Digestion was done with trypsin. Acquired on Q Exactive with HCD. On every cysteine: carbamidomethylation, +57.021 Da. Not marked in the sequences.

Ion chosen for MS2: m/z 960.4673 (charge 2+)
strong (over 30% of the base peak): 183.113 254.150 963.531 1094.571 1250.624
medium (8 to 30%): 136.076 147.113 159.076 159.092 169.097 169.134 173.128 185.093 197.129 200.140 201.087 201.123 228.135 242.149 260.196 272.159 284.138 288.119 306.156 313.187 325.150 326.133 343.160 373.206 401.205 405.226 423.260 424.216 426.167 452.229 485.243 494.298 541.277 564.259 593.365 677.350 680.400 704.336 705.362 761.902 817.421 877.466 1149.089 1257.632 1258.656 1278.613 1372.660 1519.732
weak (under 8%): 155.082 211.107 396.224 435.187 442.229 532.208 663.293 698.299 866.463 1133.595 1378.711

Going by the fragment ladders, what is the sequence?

Converting the precursor at m/z 960.4673 (2+) to neutral mass gives 1918.920 Da.

The y-ion series, read from the C-terminus, with a start of 19.018 (water plus a proton):
y1 147.113: +128.095 = K
y2 260.196: +113.083 = L/I
y3 423.260: +163.064 = Y
y4 494.298: +71.038 = A
y5 593.365: +99.067 = V
y6 680.400: +87.035 = S
y8 963.531: +283.131 = perhaps P + W (order unknown)
y9 1094.571: +131.040 = M
y10 1257.632: +163.061 = Y
y11 1372.660: +115.028 = D
y12 1519.732: +147.072 = F
Remaining mass between the last y ion and MH+: 400.20 = an open gap

Take a proton (1.007) as the start and read the b series from the N-terminus:
b2 201.123: +200.116 = perhaps L/I + S, or T + V (order unknown)
b3 272.159: +71.036 = A
b4 401.205: +129.046 = E
b6 663.293: +262.088 = perhaps D + F, or M + M (order unknown)

Combined: <200.116>AEFDYM<283.131>SVAYLK. These steps give only the mass of each gap. Leu and Ile weigh the same, so both are written L.

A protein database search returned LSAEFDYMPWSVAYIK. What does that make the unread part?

LS accounts for the 200.116 gap (calc. 200.116).
PW accounts for the 283.131 gap (calc. 283.132).
The whole peptide comes to 1918.918 Da, against 1918.920 measured.

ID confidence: high
Peak annotations: imm Y 136.076 | y1 147.113 | internal SA 159.076 | imm W 159.092 | a2 173.128 | b2-H2O 183.113 | internal AE 201.087 | b2 201.123 | b3-H2O 254.150 | y2 260.196 | b3 272.159 | internal PW 284.138 | internal SAE 288.119 | a4 373.206 | b4 401.205 | y3 423.260 | internal FDY 426.167 | internal SAEF 435.187 | y4 494.298 | internal PWSVA 541.277 | y5 593.365 | b6 663.293 | y6 680.400 | internal PWSVAY 704.336 | y8 963.531 | y9 1094.571 | y10 1257.632 | y11 1372.660 | y12 1519.732